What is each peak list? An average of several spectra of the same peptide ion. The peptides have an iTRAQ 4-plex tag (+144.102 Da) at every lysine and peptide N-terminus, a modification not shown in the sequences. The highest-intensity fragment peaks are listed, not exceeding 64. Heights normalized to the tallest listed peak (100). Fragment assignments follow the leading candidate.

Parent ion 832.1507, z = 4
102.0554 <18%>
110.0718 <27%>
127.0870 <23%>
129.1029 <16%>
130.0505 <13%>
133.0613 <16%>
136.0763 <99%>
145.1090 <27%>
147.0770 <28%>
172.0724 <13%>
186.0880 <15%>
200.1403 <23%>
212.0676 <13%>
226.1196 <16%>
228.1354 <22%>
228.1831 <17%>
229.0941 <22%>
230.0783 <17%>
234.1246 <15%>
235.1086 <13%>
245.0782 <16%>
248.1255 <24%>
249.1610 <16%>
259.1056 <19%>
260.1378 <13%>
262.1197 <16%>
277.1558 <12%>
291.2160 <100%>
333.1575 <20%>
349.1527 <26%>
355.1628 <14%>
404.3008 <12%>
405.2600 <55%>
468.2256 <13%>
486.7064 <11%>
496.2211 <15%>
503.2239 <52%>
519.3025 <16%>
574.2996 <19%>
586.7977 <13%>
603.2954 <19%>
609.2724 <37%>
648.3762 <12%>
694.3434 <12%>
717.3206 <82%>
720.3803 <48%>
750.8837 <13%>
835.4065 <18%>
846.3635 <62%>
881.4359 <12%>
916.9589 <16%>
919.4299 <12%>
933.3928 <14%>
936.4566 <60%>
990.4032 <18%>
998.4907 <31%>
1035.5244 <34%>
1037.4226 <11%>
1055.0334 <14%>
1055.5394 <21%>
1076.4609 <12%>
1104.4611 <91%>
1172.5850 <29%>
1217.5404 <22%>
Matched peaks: y1 +K = 291.22, y2 +N = 405.26, y3 +N = 519.30, y5 +SN = 720.38, y6 +D = 835.41, y7 +T = 936.46, y8 +V = 1035.52, y9 +H = 1172.59, y9^2 = 586.80, y11^2 +SQ = 694.34, y12^2 +I = 750.88, y14^2 +NF = 881.44, y15^2 +A = 916.96, y16^2 +Y = 998.49, y17^2 +I = 1055.03, b1 +D = 260.14, b3 +EN = 503.22, b5 +VD = 717.32, b6 +E = 846.36, b7 +S = 933.39, b9 +GN = 1104.46, b10 +I = 1217.54, y7-NH3 = 919.43, a9 = 1076.46, int(GN) = 172.07, int(AN) = 186.09, int(NI-CO) = 200.14, int(NI) = 228.14, int(NN) = 229.09, int(NF-CO) = 234.12, int(YA) = 235.11, int(DE) = 245.08, int(IY-CO) = 249.16, int(SGN) = 259.11, int(NF) = 262.12, int(IY) = 277.16, int(ANF) = 333.16, int(YAN) = 349.15, int(YANF) = 496.22, E immonium = 102.06, H immonium = 110.07, Y immonium = 136.08, intact tag = 145.11, y17^2 iso1 = 1055.54
Suggested sequence: DENVDESGNIIYANFISQHVTDSNNNK
Probability: 0.99
PTMs: only the fixed ones; Chemical formula: C135[13C]6H217N39[15N]2O52; Calculated monoisotopic mass: 3324.5738 Da; Matched intensity: 79%; Bonds covered: 20 of 26

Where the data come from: Material from Plasmodium falciparum was analysed. Fragment ions were generated by HCD.